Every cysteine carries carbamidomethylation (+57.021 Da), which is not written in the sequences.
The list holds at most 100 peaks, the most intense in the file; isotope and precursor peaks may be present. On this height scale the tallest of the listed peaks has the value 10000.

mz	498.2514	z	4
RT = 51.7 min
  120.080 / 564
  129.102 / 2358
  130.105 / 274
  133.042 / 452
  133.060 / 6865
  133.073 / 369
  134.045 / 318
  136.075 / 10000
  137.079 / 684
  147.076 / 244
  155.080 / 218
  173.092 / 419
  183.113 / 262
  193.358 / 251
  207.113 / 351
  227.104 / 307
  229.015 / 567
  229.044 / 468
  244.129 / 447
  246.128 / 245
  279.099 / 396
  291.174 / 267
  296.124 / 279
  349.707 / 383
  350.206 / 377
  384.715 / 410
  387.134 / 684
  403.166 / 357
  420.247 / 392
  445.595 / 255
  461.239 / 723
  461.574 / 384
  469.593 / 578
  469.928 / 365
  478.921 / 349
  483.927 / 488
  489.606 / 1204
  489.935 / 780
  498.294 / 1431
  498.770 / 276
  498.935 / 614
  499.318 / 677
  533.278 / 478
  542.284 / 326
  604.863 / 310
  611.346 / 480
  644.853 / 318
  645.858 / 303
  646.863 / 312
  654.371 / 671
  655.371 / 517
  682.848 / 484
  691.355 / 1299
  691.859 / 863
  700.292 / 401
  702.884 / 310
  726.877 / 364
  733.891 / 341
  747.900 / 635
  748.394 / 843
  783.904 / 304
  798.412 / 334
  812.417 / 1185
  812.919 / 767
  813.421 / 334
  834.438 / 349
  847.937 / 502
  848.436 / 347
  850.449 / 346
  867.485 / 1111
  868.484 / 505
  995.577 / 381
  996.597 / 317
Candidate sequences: {"KLQFHNVKPECLEAYN": "confident, 99%"}
Calculated mass: 1988.9778 Da; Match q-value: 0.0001; From protein: Protein NipSnap homolog 2 (NIPSNAP2, O75323); Residues: 75-90; Precursor neutral mass: 1988.976 Da; Residues whose order the peaks leave open: K1-H5, P9-E10
Explained peaks: 133.06 = y1; 296.12 = y2; 654.37 = b5; 384.72 = b6^2; 867.49 = b7; 995.58 = b8; 611.35 = b10^2; 691.36 = b11^2; 461.24 = b11^3; 747.90 = b12^2; 812.42 = b13^2; 847.94 = b14^2; 279.10 = y2-17; 850.45 = b7-17; 682.85 = b11-17^2; 227.10 = internal PE; 387.13 = internal PEC; 403.17 = internal ECL; 700.29 = internal PECLEA; 120.08 = F immonium; 133.04 = C(cam) immonium; 136.08 = Y immonium; 137.08 = Y immonium 13C; 461.57 = b11^3 13C; 655.37 = b5 13C; 691.86 = b11^2 13C; 812.92 = b13^2 13C; 813.42 = b13^2 13C2; 848.44 = b14^2 13C; 868.48 = b7 13C

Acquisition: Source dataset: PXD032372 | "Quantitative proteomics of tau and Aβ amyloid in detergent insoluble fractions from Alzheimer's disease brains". The sample originates from Homo sapiens. Recorded for this sample: material: frontal cortex; clinical group: Alzheimer's disease. Peptides were produced with Lys-N as the protease. Fragmentation by HCD; spectra measured on Orbitrap Eclipse.